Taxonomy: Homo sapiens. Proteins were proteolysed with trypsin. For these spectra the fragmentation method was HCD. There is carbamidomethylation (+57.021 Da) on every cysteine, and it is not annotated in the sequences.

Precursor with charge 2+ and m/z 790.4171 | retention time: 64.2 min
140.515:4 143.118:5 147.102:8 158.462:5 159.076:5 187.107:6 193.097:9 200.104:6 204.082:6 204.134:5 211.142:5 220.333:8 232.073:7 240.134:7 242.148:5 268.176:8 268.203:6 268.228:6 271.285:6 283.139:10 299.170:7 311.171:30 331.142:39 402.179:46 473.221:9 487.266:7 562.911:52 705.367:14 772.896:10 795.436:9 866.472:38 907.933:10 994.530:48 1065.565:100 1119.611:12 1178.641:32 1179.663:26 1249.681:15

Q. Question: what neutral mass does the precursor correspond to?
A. 1578.820 Da, i.e. (m/z − 1.00728) × 2.

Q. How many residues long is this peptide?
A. 14 residues.

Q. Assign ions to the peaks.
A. 143.118 [a2+] | 200.104 [int AQ] | 232.073 [int CA] | 331.142 [b3+] | 402.179 [b4+] | 705.367 [y12++] | 795.436 [y6+] | 866.472 [y7+] | 994.530 [y8+] | 1065.565 [y9+] | 1178.641 [y10+] | 1249.681 [y11+]

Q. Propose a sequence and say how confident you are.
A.
1. GLCAIAQAESLRYK | 0.99

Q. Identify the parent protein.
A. Small ribosomal subunit protein uS3 (RPS3, P23396), residues 95 to 108.

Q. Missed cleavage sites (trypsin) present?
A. Cleavage was missed after R12, for a total of 1.

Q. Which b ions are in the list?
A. b3 and b4.